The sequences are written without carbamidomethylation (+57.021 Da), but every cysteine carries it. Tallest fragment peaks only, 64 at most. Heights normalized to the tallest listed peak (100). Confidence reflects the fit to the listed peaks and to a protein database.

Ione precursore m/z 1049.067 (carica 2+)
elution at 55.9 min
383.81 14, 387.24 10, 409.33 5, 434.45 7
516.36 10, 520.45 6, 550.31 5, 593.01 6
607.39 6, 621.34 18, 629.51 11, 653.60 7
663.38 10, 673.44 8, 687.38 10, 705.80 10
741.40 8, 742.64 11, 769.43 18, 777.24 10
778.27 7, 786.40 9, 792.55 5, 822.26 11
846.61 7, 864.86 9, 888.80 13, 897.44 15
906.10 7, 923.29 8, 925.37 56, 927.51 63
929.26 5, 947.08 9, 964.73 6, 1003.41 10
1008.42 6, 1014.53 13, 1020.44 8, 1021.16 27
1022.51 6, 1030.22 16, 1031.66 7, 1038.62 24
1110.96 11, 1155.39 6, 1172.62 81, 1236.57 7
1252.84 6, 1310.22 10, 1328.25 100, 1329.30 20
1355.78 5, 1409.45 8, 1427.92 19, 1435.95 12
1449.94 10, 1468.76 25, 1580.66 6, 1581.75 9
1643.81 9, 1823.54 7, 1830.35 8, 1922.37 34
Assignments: y3 387.24; y4 516.36; y5 629.51; a7 741.40; y6 742.64; b7 769.43; a9 897.44; b9 925.37; y17^2 927.51; b10-18 1020.44; b10 1038.62; y10 1172.62; b13 1355.78; y13 1427.92; b14 1468.76; b15 1581.75; y15 1643.81
Rank 1: NEPISEVGVIDSDLLEIVR
Match confidence: 0.90
Not ruled out: -
Elemental formula: C91H153N23O33 | Calculated mass: 2096.1001 Da | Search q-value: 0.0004 | From protein: ABC transporter ATPase (ACWI_21000, A0A1F2PG48)

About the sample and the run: Species in the dataset: Acetobacterium wieringae and Anaerotignum neopropionicum DSM 3847. Conditions of this sample: strain: Acetobacterium wieringae strain JM + Anaerotignum neopropionicum DSM 3847; material: cell pellet; treatment: carbon monoxide with 20 mM acetate; medium: basal medium with 1 mM formate, 0.1 g/L yeast extract, 20 mM acetate, CO/N2/CO2 (50:30:20) headspace; time: day 15; extract: SDS lysate, in-gel trypsin digest; fraction: gel slice 1. Proteins were digested with trypsin. Fragmentation: CID; instrument: LTQ Orbitrap. Fragments were measured at unit resolution, so match them within 0.5 m/z.